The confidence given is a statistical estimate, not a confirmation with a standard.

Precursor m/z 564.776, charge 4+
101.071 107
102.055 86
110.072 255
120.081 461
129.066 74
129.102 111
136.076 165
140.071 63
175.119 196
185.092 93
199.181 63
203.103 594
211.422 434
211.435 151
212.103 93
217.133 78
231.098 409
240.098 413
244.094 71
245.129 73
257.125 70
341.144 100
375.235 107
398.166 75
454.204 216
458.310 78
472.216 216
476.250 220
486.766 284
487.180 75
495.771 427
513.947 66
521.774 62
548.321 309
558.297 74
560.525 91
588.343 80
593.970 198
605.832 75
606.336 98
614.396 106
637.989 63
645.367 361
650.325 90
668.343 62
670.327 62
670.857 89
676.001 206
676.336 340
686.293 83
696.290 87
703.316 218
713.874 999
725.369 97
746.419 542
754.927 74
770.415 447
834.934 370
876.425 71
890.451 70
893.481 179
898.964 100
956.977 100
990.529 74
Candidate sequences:
#1 TENDQEISEDTRSHGVLLGR (prob. 99%)
Modifications: none | Molecular formula: C91H150N30O37 | Calculated mass: 2255.0778 Da | Explained intensity: 45% | Protein match: Zinc finger protein 3 (ZNF3, P17036) | Location: 96-115 | Taxon: Homo sapiens | Neutral mass: 2255.075 Da
Annotated peaks:
- 713.87: y13 2+
- 203.10: a2
- 770.42: y14 2+
- 231.10: b2
- 834.93: y15 2+
- 676.34: y18 3+ 13C
- 548.32: y10 2+
- 110.07: immonium H
- 476.25: y13 3+
- 676.00: y18 3+
- 175.12: y1
- 101.07: immonium Q
- 614.40: y6
- 898.96: y16 2+
- 606.34: y11 2+ 13C
- 560.53: precursor-NH3 4+
- 102.06: immonium E
- 458.31: y4
- 487.18: int(ENDQ)
- 605.83: y11 2+
- 890.45: y16-NH3 2+
- 513.95: y14 3+
- 637.99: y17 3+

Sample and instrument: Organism of origin: Homo sapiens. The enzyme used for digestion was trypsin. Peptides were fragmented with HCD.